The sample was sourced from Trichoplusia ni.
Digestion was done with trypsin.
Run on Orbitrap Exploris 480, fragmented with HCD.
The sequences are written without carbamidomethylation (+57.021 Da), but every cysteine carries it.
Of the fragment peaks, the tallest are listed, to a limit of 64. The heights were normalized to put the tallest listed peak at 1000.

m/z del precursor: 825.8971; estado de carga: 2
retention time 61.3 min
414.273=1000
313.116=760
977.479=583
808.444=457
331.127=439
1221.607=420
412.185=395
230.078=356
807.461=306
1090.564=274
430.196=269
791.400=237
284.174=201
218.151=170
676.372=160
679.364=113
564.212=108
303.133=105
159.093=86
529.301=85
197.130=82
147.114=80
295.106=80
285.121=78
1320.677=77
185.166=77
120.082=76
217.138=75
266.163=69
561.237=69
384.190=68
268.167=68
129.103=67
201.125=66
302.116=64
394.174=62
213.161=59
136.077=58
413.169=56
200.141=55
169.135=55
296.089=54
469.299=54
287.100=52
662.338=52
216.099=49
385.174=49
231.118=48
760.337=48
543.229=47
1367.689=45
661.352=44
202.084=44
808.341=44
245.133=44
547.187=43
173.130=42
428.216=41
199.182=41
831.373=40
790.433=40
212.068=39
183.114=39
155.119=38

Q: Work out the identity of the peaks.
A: 120.08: immonium F; 129.10: y1-H2O; 147.11: y1; 159.09: immonium W; 169.14: int PV-CO; 197.13: int PV; 200.14: y2-H2O; 201.13: y2-NH3; 202.08: a2; 212.07: b2-H2O; 216.10: int NT; 217.14: int MI-CO; 218.15: y2; 230.08: b2; 231.12: int VM; 245.13: int MI; 268.17: int PVA; 302.12: int WD; 303.13: a3; 313.12: b3-H2O; 331.13: b3; 412.19: b4-H2O; 413.17: b4-NH3; 414.27: y4; 430.20: b4; 529.30: y5; 543.23: b5-H2O; 561.24: b5; 564.21: int WDFD; 676.37: y6; 791.40: y7; 977.48: y8; 1090.56: y9; 1221.61: y10; 1320.68: y11

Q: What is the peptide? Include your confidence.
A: DNTVMIWDFDPVAK [very strong, 99%]

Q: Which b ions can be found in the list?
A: b2, b3, b4 and b5.

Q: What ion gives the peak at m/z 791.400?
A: m/z 791.400 is identified as y7, representing the last 7 residues (DFDPVAK), charge 1+.

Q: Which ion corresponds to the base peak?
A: It is y4 at m/z 414.273: the last 4 residues (PVAK), charge 1+.

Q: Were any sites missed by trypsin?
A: None were missed.